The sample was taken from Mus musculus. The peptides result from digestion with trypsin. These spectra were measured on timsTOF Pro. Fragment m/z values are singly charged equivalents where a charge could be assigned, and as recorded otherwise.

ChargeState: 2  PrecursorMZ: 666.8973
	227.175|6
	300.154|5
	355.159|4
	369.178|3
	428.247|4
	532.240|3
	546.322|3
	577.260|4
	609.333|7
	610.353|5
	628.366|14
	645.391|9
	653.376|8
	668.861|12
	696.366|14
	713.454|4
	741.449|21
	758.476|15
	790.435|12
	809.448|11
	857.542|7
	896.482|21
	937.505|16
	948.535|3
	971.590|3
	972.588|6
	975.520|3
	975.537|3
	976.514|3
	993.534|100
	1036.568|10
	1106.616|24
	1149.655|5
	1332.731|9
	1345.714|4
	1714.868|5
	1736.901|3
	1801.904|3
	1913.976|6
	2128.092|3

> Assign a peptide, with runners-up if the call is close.
ILLPSLSSFISR (prob. 99%)

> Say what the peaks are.
  609.333 y5
  696.366 y6
  809.448 y7
  896.482 y8
  993.534 y9
  1106.616 y10
  610.353 y11^2
  227.175 b2
  975.520 y9-H2O
  976.514 y9-NH3